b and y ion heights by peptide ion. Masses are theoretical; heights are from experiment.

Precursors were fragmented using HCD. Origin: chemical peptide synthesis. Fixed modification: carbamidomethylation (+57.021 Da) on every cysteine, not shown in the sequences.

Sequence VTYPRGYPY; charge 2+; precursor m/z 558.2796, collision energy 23
182.081 Th / 60 = y1
201.123 Th / 440 = b2
279.134 Th / 959 = y2
364.187 Th / 20 = b3
376.690 Th / 30 = y6²⁺
419.216 Th / 50 = b7²⁺
458.222 Th / 470 = y7²⁺
467.743 Th / 160 = b8²⁺
508.745 Th / 100 = y8²⁺
655.320 Th / 20 = y5
674.362 Th / 10 = b6
752.373 Th / 859 = y6
837.425 Th / 999 = b7
915.436 Th / 909 = y7
1016.484 Th / 280 = y8

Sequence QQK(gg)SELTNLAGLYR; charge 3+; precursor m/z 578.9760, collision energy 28
175.119 Th / 20 = y1
257.124 Th / 30 = b2
338.182 Th / 40 = y2
346.708 Th / 10 = y6²⁺
414.714 Th / 10 = b6²⁺
451.266 Th / 40 = y3
454.253 Th / 10 = y8²⁺
465.238 Th / 20 = b7²⁺
499.262 Th / 20 = b3
508.288 Th / 609 = y4
522.259 Th / 30 = b8²⁺
578.801 Th / 30 = b9²⁺
579.325 Th / 999 = y5
692.409 Th / 210 = y6
715.337 Th / 20 = b5
739.902 Th / 30 = y12²⁺
806.452 Th / 250 = y7
828.421 Th / 30 = b6
907.500 Th / 80 = y8
929.469 Th / 20 = b7
1043.512 Th / 20 = b8

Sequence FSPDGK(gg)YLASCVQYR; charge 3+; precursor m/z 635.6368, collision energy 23
175.119 Th / 60 = y1
235.108 Th / 679 = b2
283.158 Th / 20 = y4²⁺
338.182 Th / 100 = y2
363.174 Th / 80 = y5²⁺
406.690 Th / 190 = y6²⁺
442.208 Th / 80 = y7²⁺
447.187 Th / 10 = b4
455.209 Th / 20 = b7²⁺
466.241 Th / 270 = y3
498.750 Th / 50 = y8²⁺
511.751 Th / 60 = b8²⁺
547.269 Th / 60 = b9²⁺
565.309 Th / 320 = y4
580.282 Th / 30 = y9²⁺
590.785 Th / 30 = b10²⁺
725.340 Th / 250 = y5
729.862 Th / 60 = y11²⁺
746.347 Th / 60 = b6
784.364 Th / 10 = b13²⁺
787.375 Th / 40 = y12²⁺
812.372 Th / 539 = y6
835.901 Th / 999 = y13²⁺
879.417 Th / 80 = y14²⁺
883.409 Th / 370 = y7
909.410 Th / 50 = b7
996.493 Th / 70 = y8
1022.494 Th / 30 = b8
1093.531 Th / 30 = b9
1159.556 Th / 40 = y9

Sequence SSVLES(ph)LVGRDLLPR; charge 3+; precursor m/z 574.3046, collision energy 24
175.071 Th / 120 = b2
272.172 Th / 30 = y2
274.140 Th / 100 = b3
385.256 Th / 40 = y3
387.224 Th / 40 = b4
413.748 Th / 160 = y7²⁺
463.283 Th / 50 = y8²⁺
498.340 Th / 20 = y4
519.825 Th / 30 = y9²⁺
603.324 Th / 120 = y10²⁺
612.287 Th / 20 = b11²⁺
613.367 Th / 10 = y5
667.845 Th / 260 = y11²⁺
668.829 Th / 20 = b12²⁺
724.387 Th / 999 = y12²⁺
773.921 Th / 410 = y13²⁺
817.437 Th / 40 = y14²⁺

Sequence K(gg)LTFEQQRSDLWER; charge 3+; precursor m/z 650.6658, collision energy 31
175.119 Th / 50 = y1
356.229 Th / 60 = b2
457.277 Th / 30 = b3
481.246 Th / 10 = y7²⁺
545.275 Th / 10 = y8²⁺
603.325 Th / 60 = y4
609.305 Th / 60 = y9²⁺
673.826 Th / 70 = y10²⁺
674.336 Th / 50 = b10²⁺
747.360 Th / 180 = y11²⁺
797.884 Th / 999 = y12²⁺
805.384 Th / 20 = y6
854.426 Th / 270 = y13²⁺

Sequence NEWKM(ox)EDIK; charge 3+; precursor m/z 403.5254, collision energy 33
147.113 Th / 699 = y1
244.093 Th / 60 = b2
260.197 Th / 999 = y2
375.224 Th / 100 = y3
390.202 Th / 110 = y6²⁺
430.172 Th / 10 = b3
483.242 Th / 50 = y7²⁺
504.266 Th / 130 = y4
651.302 Th / 130 = y5
779.397 Th / 60 = y6

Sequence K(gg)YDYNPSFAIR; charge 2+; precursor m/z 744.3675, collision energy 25
175.119 Th / 100 = y1
288.203 Th / 50 = y2
359.240 Th / 130 = y3
406.208 Th / 310 = b2
506.309 Th / 60 = y4
521.235 Th / 250 = b3
593.341 Th / 50 = y5
684.299 Th / 200 = b4
690.393 Th / 999 = y6
798.342 Th / 390 = b5
804.436 Th / 460 = y7
895.394 Th / 20 = b6
967.500 Th / 400 = y8
982.427 Th / 30 = b7
1082.526 Th / 939 = y9
1129.495 Th / 70 = b8
1200.532 Th / 40 = b9
1245.590 Th / 220 = y10
1313.616 Th / 70 = b10

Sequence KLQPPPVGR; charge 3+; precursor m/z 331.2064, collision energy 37
175.119 Th / 440 = y1
185.626 Th / 30 = b3²⁺
214.634 Th / 20 = y4²⁺
232.140 Th / 260 = y2
242.186 Th / 80 = b2
263.161 Th / 30 = y5²⁺
331.209 Th / 480 = y3
370.245 Th / 519 = b3
428.262 Th / 999 = y4
432.259 Th / 20 = y8²⁺
467.298 Th / 190 = b4
525.314 Th / 150 = y5
564.350 Th / 10 = b5
622.367 Th / 10 = y6

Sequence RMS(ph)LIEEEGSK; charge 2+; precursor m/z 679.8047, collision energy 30
147.113 Th / 529 = y1
234.145 Th / 360 = y2
288.149 Th / 390 = b2
291.166 Th / 999 = y3
420.209 Th / 799 = y4
549.251 Th / 440 = y5
678.294 Th / 310 = y6
681.315 Th / 450 = b5
791.378 Th / 260 = y7
810.358 Th / 440 = b6
904.462 Th / 490 = y8
939.401 Th / 430 = b7
1068.443 Th / 360 = b8
1071.461 Th / 150 = y9
1125.465 Th / 270 = b9

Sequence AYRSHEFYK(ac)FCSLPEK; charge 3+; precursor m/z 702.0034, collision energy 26
147.113 Th / 120 = y1
276.155 Th / 50 = y2
308.154 Th / 70 = b5²⁺
372.675 Th / 430 = b6²⁺
373.208 Th / 719 = y3
391.209 Th / 10 = b3
440.715 Th / 70 = y7²⁺
446.209 Th / 480 = b7²⁺
486.292 Th / 80 = y4
525.768 Th / 80 = y8²⁺
527.741 Th / 290 = b8²⁺
573.324 Th / 150 = y5
607.300 Th / 100 = y9²⁺
612.793 Th / 999 = b9²⁺
615.300 Th / 230 = b5
680.834 Th / 70 = y10²⁺
686.328 Th / 300 = b10²⁺
733.355 Th / 360 = y6
744.342 Th / 260 = b6
745.355 Th / 20 = y11²⁺
766.343 Th / 210 = b11²⁺
809.859 Th / 220 = b12²⁺
857.401 Th / 210 = y13²⁺
866.401 Th / 210 = b13²⁺
880.423 Th / 689 = y7
891.411 Th / 190 = b7
935.451 Th / 20 = y14²⁺
979.449 Th / 130 = b15²⁺
1050.529 Th / 330 = y8
1054.474 Th / 200 = b8
1213.592 Th / 260 = y9
1224.580 Th / 80 = b9
1360.661 Th / 90 = y10
1371.648 Th / 30 = b10
1489.703 Th / 20 = y11

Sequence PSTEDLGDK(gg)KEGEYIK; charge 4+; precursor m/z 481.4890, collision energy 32
147.113 Th / 280 = y1
185.092 Th / 90 = b2
260.197 Th / 100 = y2
286.140 Th / 40 = b3
408.547 Th / 40 = y9³⁺
415.182 Th / 150 = b4
423.260 Th / 110 = y3
530.209 Th / 999 = b5
552.303 Th / 30 = y4
554.803 Th / 90 = y8²⁺
609.324 Th / 150 = y5
612.317 Th / 410 = y9²⁺
640.828 Th / 689 = y10²⁺
697.370 Th / 70 = y11²⁺
738.367 Th / 150 = y6
754.883 Th / 60 = y12²⁺
819.404 Th / 50 = y13²⁺
866.462 Th / 40 = y7

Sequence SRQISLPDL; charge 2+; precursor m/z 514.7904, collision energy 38
132.102 Th / 160 = y1
244.140 Th / 120 = b2
247.129 Th / 200 = y2
286.661 Th / 50 = b5²⁺
344.182 Th / 839 = y3
372.199 Th / 130 = b3
485.283 Th / 130 = b4
572.315 Th / 769 = b5
685.399 Th / 999 = b6
897.479 Th / 430 = b8

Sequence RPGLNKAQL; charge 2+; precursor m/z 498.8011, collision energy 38
132.102 Th / 130 = y1
254.161 Th / 180 = b2
260.160 Th / 120 = y2
311.183 Th / 90 = b3
331.198 Th / 40 = y3
333.706 Th / 60 = b6²⁺
369.224 Th / 609 = b7²⁺
420.751 Th / 20 = y8²⁺
424.267 Th / 390 = b4
433.254 Th / 120 = b8²⁺
459.293 Th / 30 = y4
538.310 Th / 999 = b5
573.336 Th / 10 = y5
666.405 Th / 599 = b6
737.442 Th / 390 = b7
840.494 Th / 20 = y8
865.500 Th / 30 = b8

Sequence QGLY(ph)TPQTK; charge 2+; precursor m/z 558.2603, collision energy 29
147.113 Th / 130 = y1
186.087 Th / 80 = b2
248.160 Th / 280 = y2
299.171 Th / 80 = b3
376.219 Th / 50 = y3
465.720 Th / 460 = y7²⁺
473.272 Th / 999 = y4
494.231 Th / 50 = y8²⁺
574.320 Th / 519 = y5
643.249 Th / 20 = b5
817.349 Th / 699 = y6
868.360 Th / 10 = b7
930.433 Th / 150 = y7
969.408 Th / 10 = b8
987.455 Th / 150 = y8